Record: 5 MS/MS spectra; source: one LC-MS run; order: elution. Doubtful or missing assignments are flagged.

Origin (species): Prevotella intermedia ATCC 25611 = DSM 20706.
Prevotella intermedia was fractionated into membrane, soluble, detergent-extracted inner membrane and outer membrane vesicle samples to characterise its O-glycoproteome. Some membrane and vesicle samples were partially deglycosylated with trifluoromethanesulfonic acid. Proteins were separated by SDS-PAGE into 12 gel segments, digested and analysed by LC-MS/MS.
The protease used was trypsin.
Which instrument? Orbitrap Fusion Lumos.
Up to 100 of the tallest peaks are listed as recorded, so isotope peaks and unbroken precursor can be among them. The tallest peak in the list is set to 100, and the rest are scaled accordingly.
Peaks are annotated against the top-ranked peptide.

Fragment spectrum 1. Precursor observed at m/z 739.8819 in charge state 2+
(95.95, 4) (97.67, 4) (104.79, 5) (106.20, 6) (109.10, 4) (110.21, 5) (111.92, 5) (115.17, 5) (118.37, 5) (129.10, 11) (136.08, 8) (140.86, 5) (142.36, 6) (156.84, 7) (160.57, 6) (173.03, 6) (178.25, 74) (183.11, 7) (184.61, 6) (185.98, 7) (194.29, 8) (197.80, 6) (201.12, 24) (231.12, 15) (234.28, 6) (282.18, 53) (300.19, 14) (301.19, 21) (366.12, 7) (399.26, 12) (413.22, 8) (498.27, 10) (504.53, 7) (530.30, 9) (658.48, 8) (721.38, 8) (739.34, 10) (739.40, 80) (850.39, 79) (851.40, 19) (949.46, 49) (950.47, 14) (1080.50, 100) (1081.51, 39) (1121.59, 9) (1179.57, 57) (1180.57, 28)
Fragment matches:
m/z 850.39: y7
m/z 949.46: y8
m/z 1080.50: y9
m/z 1179.57: y10
m/z 201.12: b2
m/z 300.19: b3
m/z 399.26: b4
m/z 530.30: b5
m/z 129.10: y1-H2O
m/z 183.11: b2-H2O
m/z 282.18: b3-H2O
m/z 231.12: VM internal
m/z 136.08: immonium Y
m/z 851.40: y7 iso1
m/z 950.47: y8 iso1
m/z 1081.51: y9 iso1
m/z 1180.57: y10 iso1
Proposed sequence: LSVVMVYEED[Dehydrated]GKK
Probability correct: 0.25
Competing matches: LSVVMVYE[Dehydrated]EDGKK (0.05); LSVVMVYEE[Dehydrated]DGKK (0.05)

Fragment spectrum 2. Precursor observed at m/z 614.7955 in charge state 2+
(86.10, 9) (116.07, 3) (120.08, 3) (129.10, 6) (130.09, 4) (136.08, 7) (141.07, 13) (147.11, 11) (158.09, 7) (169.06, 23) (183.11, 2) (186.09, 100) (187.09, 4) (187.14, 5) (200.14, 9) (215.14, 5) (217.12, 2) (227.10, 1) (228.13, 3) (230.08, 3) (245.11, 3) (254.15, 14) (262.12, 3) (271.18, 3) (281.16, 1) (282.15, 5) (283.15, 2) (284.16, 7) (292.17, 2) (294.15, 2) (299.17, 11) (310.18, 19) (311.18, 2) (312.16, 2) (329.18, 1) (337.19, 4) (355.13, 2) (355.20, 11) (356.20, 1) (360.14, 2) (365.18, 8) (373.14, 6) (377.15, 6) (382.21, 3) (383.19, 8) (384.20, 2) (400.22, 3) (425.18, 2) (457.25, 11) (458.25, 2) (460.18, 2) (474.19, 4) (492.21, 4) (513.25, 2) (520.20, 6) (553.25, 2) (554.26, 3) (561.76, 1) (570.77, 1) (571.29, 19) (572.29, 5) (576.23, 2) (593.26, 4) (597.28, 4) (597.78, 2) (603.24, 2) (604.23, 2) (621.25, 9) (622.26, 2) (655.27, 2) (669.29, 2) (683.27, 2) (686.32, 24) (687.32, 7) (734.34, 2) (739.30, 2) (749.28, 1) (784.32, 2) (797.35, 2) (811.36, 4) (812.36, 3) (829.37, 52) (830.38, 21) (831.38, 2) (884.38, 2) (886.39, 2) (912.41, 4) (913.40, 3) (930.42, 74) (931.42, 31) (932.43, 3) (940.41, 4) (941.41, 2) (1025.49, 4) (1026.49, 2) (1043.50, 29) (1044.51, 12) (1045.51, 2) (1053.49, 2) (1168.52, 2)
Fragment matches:
m/z 147.11: y1
m/z 310.18: y2
m/z 457.25: y3
m/z 571.29: y4
m/z 686.32: y5
m/z 829.37: y6
m/z 930.42: y7
m/z 1043.50: y8
m/z 186.09: b2
m/z 299.17: b3
m/z 400.22: b4
m/z 129.10: y1-H2O
m/z 130.09: y1-NH3
m/z 292.17: y2-H2O
m/z 554.26: y4-NH3
m/z 669.29: y5-NH3
m/z 811.36: y6-H2O
m/z 912.41: y7-H2O
m/z 913.40: y7-NH3
m/z 1025.49: y8-H2O
m/z 513.25: y8-H2O^2+
m/z 570.77: y9-NH3^2+
m/z 169.06: b2-NH3
m/z 281.16: b3-H2O
m/z 282.15: b3-NH3
m/z 382.21: b4-H2O
m/z 383.19: b4-NH3
m/z 158.09: a2
m/z 271.18: a3
m/z 187.14: LT-CO internal
m/z 200.14: NL-CO internal
m/z 215.14: LT internal
m/z 217.12: TE[Methyl]-CO internal
m/z 227.10: TE[Methyl]-H2O internal
m/z 228.13: NL internal
m/z 230.08: DN internal
m/z 245.11: TE[Methyl] internal
m/z 262.12: NF internal
m/z 329.18: NLT internal
m/z 355.13: E[Methyl]DN-H2O internal
m/z 360.14: TE[Methyl]D internal
m/z 373.14: E[Methyl]DN internal
m/z 377.15: DNF internal
m/z 425.18: NFY internal
m/z 474.19: TE[Methyl]DN internal
m/z 520.20: E[Methyl]DNF internal
m/z 86.10: immonium L/I
m/z 120.08: immonium F
m/z 136.08: immonium Y
m/z 187.09: b2 iso1
m/z 311.18: y2 iso1
m/z 384.20: b4-NH3 iso1
m/z 458.25: y3 iso1
m/z 572.29: y4 iso1
m/z 687.32: y5 iso1
m/z 830.38: y6 iso1
m/z 831.38: y6 iso2
m/z 931.42: y7 iso1
m/z 932.43: y7 iso2
m/z 1026.49: y8-H2O iso1
m/z 1044.51: y8 iso1
m/z 1045.51: y8 iso2
Proposed sequence: ANLTE[Methyl]DNFYK
Probability correct: 0.90
Competing matches: none
Molecular formula: C55H81N13O19; Precursor mass error: -0.6 ppm; Order not fixed by the main ion series: A1-N2

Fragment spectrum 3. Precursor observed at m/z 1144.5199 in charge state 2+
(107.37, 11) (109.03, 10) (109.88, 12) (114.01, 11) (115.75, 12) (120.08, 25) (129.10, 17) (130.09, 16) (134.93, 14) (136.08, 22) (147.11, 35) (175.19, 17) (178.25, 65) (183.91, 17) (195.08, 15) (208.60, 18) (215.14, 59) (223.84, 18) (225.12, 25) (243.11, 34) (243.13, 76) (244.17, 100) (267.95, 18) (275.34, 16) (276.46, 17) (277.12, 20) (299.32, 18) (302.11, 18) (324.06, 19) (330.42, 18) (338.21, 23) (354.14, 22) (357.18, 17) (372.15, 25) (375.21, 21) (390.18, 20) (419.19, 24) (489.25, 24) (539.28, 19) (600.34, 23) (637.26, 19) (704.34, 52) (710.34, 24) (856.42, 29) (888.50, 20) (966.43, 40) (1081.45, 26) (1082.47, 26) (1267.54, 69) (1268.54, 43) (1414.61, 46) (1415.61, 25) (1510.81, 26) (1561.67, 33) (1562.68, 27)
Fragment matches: none made
Proposed sequence: no peptide assigned

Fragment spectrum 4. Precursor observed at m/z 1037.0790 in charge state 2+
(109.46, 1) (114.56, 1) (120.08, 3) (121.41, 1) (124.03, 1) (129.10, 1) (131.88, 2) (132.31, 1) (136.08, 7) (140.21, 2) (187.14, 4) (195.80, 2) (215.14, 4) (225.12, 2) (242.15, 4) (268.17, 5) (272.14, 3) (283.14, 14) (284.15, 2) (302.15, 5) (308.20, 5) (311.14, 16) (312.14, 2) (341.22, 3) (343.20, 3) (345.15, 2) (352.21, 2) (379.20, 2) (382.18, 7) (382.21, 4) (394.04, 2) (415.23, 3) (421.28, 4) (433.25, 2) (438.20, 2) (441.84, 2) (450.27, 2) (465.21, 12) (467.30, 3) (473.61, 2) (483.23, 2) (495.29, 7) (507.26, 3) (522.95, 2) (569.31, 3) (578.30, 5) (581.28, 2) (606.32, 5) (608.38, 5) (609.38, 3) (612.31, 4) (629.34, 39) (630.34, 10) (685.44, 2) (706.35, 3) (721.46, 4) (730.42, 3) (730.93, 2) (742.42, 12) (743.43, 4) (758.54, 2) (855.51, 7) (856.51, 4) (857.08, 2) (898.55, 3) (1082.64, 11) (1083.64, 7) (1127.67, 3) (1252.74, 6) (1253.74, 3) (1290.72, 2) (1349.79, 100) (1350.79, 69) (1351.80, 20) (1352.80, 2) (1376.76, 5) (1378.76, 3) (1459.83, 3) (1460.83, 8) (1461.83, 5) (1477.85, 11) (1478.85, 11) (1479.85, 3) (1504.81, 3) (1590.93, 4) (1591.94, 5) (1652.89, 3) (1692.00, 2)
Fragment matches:
m/z 272.14: y2
m/z 629.34: y5
m/z 742.42: y6
m/z 855.51: y7
m/z 1082.64: y9
m/z 1252.74: y11
m/z 1349.79: y12
m/z 1477.85: y13
m/z 1590.93: y14
m/z 311.14: b2
m/z 382.18: b3
m/z 483.23: b4
m/z 612.31: y5-NH3
m/z 1459.83: y13-H2O
m/z 1460.83: y13-NH3
m/z 730.42: y13-H2O^2+
m/z 465.21: b4-H2O
m/z 578.30: b5-H2O
m/z 706.35: b6-H2O
m/z 283.14: a2
m/z 187.14: TL-CO internal
m/z 215.14: TL internal
m/z 242.15: LQ internal
m/z 268.17: PGI internal
m/z 341.22: INI internal
m/z 343.20: TLQ internal
m/z 382.21: PGIN internal
m/z 433.25: FATL internal
m/z 495.29: PGINI internal
m/z 608.38: PGINII internal
m/z 120.08: immonium F
m/z 136.08: immonium Y
m/z 284.15: a2 iso1
m/z 312.14: b2 iso1
m/z 609.38: PGINII internal iso1
m/z 630.34: y5 iso1
m/z 730.93: y13-H2O^2+ iso1
m/z 743.43: y6 iso1
m/z 856.51: y7 iso1
m/z 1083.64: y9 iso1
m/z 1253.74: y11 iso1
m/z 1350.79: y12 iso1
m/z 1351.80: y12 iso2
m/z 1352.80: y12 iso3
m/z 1461.83: y13-NH3 iso1
m/z 1478.85: y13 iso1
m/z 1479.85: y13 iso2
m/z 1591.94: y14 iso1
Proposed sequence: YFATLQPGINIIIPFID[Dehydrated]R
Probability correct: 0.85
Competing matches: none
Molecular formula: C101H153N23O24; Precursor mass error: -1.2 ppm; Order not fixed by the main ion series: Y1-F2, G8-I9, N10-I11, P14-I16, D17-R18

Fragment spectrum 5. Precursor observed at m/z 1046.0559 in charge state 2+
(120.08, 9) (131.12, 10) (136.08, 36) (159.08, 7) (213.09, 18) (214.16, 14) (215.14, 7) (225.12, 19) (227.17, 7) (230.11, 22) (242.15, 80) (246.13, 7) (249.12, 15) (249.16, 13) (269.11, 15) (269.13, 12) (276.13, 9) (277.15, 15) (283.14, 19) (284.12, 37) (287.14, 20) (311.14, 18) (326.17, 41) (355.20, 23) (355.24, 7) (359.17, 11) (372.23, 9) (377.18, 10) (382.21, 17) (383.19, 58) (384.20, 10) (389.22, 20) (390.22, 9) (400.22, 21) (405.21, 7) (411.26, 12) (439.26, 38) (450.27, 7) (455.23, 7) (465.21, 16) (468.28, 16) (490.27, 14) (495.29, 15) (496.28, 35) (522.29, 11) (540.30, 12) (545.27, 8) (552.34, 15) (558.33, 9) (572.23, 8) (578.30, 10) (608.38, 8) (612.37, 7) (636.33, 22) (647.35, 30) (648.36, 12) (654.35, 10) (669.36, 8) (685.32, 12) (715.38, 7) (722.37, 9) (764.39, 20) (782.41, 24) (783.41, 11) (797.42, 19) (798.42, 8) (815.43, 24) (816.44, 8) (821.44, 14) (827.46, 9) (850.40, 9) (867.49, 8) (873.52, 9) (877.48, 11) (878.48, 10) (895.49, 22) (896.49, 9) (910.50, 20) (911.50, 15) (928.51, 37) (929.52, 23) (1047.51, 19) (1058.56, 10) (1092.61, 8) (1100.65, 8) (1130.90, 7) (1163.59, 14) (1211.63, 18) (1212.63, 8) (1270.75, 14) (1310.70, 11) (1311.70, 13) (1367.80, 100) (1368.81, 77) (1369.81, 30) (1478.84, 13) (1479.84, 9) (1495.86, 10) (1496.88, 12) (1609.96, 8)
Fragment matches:
m/z 269.11: y2
m/z 1163.59: y11
m/z 242.15: b2
m/z 389.22: b3
m/z 490.27: b4
m/z 815.43: b7
m/z 928.51: b8
m/z 1211.63: b11
m/z 1310.70: b12
m/z 225.12: b2-NH3
m/z 685.32: b6-NH3
m/z 797.42: b7-H2O
m/z 910.50: b8-H2O
m/z 214.16: a2
m/z 269.13: GTQ-H2O internal
m/z 284.12: PAD internal
m/z 287.14: GTQ internal
m/z 326.17: PDL internal
m/z 359.17: QFT-H2O internal
m/z 377.18: QFT internal
m/z 383.19: PADV internal
m/z 400.22: IGTQ internal
m/z 405.21: QIY internal
m/z 439.26: PDLL internal
m/z 496.28: PADVI internal
m/z 120.08: immonium F
m/z 136.08: immonium Y
m/z 384.20: PADV internal iso1
m/z 390.22: b3 iso1
m/z 798.42: b7-H2O iso1
m/z 816.44: b7 iso1
m/z 929.52: b8 iso1
m/z 1212.63: b11 iso1
m/z 1311.70: b12 iso1
Proposed sequence: IQFTPDLLPADVIGTQIYS
Probability correct: 0.90
Competing matches: none
Molecular formula: C97H151N21O30; Precursor mass error: +1.8 ppm; Order not fixed by the main ion series: I1-Q2, P5-L7, P9-D11, I13-I17, Y18-S19